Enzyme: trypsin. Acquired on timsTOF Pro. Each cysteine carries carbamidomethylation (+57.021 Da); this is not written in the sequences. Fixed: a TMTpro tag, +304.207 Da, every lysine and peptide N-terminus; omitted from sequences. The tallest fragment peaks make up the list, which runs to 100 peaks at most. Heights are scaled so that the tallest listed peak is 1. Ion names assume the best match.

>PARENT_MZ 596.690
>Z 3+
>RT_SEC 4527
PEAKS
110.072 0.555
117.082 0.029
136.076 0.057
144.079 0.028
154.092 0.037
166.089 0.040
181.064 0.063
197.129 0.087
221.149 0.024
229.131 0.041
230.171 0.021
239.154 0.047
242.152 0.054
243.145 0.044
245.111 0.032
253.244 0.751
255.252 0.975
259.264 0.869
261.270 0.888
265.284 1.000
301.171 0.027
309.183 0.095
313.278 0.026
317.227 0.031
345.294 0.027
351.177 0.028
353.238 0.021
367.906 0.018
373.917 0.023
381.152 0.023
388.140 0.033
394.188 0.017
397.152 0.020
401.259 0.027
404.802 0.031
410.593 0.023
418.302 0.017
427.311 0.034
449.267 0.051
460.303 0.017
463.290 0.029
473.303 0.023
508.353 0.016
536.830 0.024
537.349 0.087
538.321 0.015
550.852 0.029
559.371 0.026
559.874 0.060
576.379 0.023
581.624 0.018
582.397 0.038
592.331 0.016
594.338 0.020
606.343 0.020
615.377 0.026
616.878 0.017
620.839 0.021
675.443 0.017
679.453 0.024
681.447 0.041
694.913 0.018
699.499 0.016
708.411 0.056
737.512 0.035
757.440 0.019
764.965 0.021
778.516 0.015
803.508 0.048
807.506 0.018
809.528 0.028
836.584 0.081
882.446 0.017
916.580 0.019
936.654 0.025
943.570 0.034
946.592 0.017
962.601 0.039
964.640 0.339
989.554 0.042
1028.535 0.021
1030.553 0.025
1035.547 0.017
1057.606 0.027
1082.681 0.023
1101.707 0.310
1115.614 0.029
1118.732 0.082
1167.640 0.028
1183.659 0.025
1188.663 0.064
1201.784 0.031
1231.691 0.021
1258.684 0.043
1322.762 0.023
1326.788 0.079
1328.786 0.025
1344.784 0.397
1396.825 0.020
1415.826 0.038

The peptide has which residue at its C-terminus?
Residue: leucine or isoleucine (L/I).

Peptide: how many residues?
It contains 10 residues.

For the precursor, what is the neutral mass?
Neutral mass: 1787.048 Da; formula: (m/z − 1.00728) × 3.

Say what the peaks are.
[(737.51, "b1"), (836.58, "b2"), (964.64, "b3"), (1101.71, "b4"), (615.38, "b5(2+)"), (1344.78, "b6"), (1415.83, "b7"), (708.41, "b7(2+)"), (764.97, "b8(2+)"), (1326.79, "b6-18"), (936.65, "a3"), (381.15, "internal HQD"), (110.07, "imm(H)")]

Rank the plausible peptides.
KVQHQDALQI, 98%

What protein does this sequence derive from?
Importin subunit beta-1 (I79_005692, G3H5V0), residues 1219 to 1228 (other genes whose proteins hold it: 2).